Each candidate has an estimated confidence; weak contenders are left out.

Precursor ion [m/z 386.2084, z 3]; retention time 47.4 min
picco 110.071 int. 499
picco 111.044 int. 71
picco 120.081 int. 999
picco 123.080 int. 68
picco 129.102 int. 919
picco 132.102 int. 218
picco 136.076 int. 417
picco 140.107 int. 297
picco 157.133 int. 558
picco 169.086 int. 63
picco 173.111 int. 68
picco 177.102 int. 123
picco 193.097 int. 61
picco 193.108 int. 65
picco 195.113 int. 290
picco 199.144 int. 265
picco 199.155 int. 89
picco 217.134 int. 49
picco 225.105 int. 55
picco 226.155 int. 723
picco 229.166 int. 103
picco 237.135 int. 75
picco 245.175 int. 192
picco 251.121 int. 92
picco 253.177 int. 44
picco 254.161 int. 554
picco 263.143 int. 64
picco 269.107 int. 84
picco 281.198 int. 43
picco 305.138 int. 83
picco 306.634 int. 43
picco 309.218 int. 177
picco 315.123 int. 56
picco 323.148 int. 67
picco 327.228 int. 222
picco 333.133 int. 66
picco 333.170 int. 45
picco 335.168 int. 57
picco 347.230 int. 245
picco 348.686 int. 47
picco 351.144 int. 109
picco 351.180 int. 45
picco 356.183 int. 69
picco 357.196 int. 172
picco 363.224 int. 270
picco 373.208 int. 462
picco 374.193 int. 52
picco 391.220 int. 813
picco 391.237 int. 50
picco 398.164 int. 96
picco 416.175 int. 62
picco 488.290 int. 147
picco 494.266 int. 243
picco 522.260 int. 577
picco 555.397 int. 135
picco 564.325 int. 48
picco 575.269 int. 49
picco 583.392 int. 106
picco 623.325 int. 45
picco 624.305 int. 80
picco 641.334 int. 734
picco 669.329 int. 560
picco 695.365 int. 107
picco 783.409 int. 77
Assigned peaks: imm H (110.07); imm F (120.08); y1+ (132.10); internal PK (226.16); b2-NH3+ (237.14); b2+ (254.16); y2+ (263.14); internal HM (269.11); b5++ (335.17); internal PKM (357.20); a3+ (363.22); b3-H2O+ (373.21); b3-NH3+ (374.19); b3+ (391.22); y3+ (391.24); internal HMF (416.18); y4+ (488.29); a4+ (494.27); b4+ (522.26); a5+ (641.33); b5+ (669.33)
Top candidate: RPHMFPKML
Assignment confidence: high
Also possible: none
Mods: none
Molecular formula: C53H85N15O10S2
Theoretical neutral mass: 1155.6045 Da
Matched intensity: 55%
Cleavages seen: 7 of 8
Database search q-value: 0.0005
From protein: Retinoic acid receptor alpha (RARA, P10276)
Residues: 370-378
Residues the ladder does not order: R1-P2

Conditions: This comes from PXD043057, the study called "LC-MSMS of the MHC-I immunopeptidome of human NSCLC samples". Sample source (organism): Homo sapiens. Conditions of this sample: material: lung tumor tissue; clinical group: non-small cell lung carcinoma; extract: MHC class I immunoprecipitation (W6/32), eluted peptides. Note that the peptides were measured with no protease digestion. Instrument used: orbitrap.